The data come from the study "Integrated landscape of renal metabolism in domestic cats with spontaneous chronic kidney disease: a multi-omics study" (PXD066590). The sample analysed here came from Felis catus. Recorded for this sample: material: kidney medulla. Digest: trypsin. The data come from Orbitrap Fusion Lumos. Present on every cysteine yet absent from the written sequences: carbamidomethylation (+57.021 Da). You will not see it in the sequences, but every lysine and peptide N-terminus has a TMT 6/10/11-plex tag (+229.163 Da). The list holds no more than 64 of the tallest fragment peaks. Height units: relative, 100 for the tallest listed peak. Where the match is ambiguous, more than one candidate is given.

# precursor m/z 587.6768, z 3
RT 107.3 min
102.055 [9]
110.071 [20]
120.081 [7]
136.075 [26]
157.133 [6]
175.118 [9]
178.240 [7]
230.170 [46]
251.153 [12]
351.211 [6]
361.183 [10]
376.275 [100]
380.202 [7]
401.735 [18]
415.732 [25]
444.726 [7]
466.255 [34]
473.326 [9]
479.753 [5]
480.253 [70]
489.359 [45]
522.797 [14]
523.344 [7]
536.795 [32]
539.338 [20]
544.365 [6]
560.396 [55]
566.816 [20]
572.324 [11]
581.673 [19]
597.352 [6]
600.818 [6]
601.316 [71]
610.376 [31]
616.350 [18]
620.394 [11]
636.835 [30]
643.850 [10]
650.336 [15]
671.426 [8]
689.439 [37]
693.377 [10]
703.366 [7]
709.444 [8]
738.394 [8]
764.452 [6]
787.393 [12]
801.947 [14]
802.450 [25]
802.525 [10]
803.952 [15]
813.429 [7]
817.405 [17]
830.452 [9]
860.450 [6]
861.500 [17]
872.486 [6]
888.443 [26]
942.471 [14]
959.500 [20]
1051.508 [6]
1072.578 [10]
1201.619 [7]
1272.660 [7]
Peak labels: 376.275 y1; 489.359 y2; 560.396 y3; 689.439 y4; 802.525 y5; 251.153 b2++; 351.211 b4++; 830.452 b5; 415.732 b5++; 959.500 b6; 480.253 b6++; 1072.578 b7; 536.795 b7++; 1201.619 b8; 601.316 b8++; 1272.660 b9; 636.835 b9++; 693.377 b10++; 671.426 y4-H2O; 597.352 b3-NH3; 813.429 b5-NH3; 942.471 b6-NH3; 581.673 p-H2O+++; 102.055 imm. E; 230.170 intact tag
Best candidate: RDLSEELEALK (almost certain, 99%)
Precursor error: +0.0 ppm
Intensity explained: 57%
Bond coverage: 8 of 10
Source protein: Myosin heavy chain 10 (MYH10, A0ABI7Z1Y0)
Species: Felis catus
Residues the ladder does not order: R1-D2, L3-S4